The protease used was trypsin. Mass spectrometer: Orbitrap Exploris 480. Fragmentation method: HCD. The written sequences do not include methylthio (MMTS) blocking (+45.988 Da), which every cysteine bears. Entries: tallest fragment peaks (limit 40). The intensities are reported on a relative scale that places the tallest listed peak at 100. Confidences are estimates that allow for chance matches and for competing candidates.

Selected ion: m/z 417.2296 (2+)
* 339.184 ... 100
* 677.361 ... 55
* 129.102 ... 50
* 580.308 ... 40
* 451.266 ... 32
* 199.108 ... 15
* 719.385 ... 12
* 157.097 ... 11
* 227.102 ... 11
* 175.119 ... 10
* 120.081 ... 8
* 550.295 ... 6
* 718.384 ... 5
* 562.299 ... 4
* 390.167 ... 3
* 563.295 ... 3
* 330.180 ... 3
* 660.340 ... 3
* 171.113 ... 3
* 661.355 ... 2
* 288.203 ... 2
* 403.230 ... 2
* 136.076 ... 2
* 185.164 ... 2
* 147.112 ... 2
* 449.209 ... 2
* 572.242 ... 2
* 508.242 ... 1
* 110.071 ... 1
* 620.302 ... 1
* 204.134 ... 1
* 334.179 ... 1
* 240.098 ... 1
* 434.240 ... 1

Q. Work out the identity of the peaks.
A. 175.119 (y1); 288.203 (y2); 451.266 (y3); 580.308 (y4); 677.361 (y5); 339.184 (y5++); 157.097 (b2); 434.240 (y3-NH3); 562.299 (y4-H2O); 660.340 (y5-NH3); 330.180 (y5-H2O++); 129.102 (a2); 199.108 (int(PE-CO)); 227.102 (int(PE)); 390.167 (int(PEY)); 136.076 (immonium Y)

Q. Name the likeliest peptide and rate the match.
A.
#1 GVPEYIR (0.99)